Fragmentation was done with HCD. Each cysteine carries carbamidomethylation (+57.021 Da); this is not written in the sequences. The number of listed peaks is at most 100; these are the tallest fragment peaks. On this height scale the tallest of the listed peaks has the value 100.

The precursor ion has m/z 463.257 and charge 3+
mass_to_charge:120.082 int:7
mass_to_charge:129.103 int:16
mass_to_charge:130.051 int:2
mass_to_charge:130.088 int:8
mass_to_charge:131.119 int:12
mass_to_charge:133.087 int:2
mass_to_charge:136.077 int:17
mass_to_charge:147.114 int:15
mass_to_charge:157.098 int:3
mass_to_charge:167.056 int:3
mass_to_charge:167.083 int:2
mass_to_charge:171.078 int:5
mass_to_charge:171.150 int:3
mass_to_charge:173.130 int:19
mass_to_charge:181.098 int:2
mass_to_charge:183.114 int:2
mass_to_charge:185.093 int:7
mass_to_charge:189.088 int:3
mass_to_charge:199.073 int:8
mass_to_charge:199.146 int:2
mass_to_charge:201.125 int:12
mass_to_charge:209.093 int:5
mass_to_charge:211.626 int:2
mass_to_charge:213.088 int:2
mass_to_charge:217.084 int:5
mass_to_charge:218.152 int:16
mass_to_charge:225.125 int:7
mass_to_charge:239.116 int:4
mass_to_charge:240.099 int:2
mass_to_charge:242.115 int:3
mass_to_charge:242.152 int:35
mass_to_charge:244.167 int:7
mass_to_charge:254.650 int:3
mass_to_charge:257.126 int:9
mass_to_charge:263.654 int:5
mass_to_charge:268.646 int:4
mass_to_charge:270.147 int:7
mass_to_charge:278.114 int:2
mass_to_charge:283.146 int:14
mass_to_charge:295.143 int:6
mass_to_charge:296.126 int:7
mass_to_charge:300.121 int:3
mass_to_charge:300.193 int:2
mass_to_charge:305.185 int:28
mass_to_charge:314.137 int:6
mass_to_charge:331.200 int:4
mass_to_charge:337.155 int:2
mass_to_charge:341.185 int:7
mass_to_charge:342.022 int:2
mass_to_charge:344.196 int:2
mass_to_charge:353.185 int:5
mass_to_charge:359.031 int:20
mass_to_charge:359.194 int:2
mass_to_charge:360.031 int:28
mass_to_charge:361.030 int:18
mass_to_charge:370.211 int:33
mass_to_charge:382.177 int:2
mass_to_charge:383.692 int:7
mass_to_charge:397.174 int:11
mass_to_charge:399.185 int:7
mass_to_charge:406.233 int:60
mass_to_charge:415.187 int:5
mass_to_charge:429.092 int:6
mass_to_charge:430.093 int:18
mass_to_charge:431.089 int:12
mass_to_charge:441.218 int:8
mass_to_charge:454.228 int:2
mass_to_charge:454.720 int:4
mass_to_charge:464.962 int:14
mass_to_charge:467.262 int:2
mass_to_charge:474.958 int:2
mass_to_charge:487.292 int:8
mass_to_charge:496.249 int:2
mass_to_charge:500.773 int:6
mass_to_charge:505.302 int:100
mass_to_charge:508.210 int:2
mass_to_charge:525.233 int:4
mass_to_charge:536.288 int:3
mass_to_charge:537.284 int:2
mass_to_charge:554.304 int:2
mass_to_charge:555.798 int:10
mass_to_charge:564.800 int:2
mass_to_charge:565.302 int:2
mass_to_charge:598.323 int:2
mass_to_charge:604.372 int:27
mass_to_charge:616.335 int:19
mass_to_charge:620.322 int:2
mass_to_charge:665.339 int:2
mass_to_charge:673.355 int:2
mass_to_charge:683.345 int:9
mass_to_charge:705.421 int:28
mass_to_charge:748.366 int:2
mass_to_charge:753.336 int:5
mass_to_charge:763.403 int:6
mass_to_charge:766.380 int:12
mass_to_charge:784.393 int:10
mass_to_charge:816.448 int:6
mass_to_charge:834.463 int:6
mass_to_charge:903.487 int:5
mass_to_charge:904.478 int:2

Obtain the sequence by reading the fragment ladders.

The precursor ion at m/z 463.257 carries charge 3+, so its neutral mass is 1386.749 Da.

Start at 19.018 (water plus a proton) and follow the y series from the C-terminus:
y1 147.114: +128.096 = K
y2 218.152: +71.038 = A
y3 305.185: +87.033 = S
y4 406.233: +101.048 = T
y5 505.302: +99.069 = V
y6 604.372: +99.070 = V
y7 705.421: +101.049 = T
y8 834.463: +129.042 = E
Between the last y ion and the whole peptide (MH+): 553.29 = an open gap

Reading the b ions from the N-terminus, with a proton (1.007) as the start:
b2 242.152: +241.145 = a gap that could be L/I + Q
b3 370.211: +128.059 = Q
b4 467.262: +97.051 = P
b5 554.304: +87.042 = S
b6 683.345: +129.041 = E
b7 784.393: +101.048 = T

Combined: <241.145>QPSETVVTSAK. These steps give only the mass of each gap.

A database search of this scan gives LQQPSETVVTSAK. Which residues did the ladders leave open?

241.145: LQ, 241.143 by calculation
Total: 1386.735 Da calculated, 1386.749 Da from the precursor.

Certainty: almost certain, 99%
Ions assigned:
129.103,y1-18
130.088,y1-17
147.114,y1
157.098,int PS-28
167.083,int PS-18
171.078,int TS-18
171.150,int VV-28
185.093,int PS
189.088,int TS
199.073,int SE-18
199.146,int VV
201.125,y2-17
217.084,int SE
218.152,y2
225.125,b2-17
242.152,b2
257.126,int QQ
296.126,int PSE-18
300.193,int TVV
305.185,y3
314.137,int PSE
353.185,b3-17
359.194,int VTSA
370.211,b3
406.233,y4
415.187,int PSET
467.262,b4
487.292,y5-18
500.773,y10-18^2
505.302,y5
536.288,b5-18
554.304,b5
564.800,y11-18^2
565.302,y11-18^2+i
604.372,y6
683.345,b6
705.421,y7
766.380,b7-18
784.393,b7
816.448,y8-18
834.463,y8
903.487,y9-18
904.478,y9-17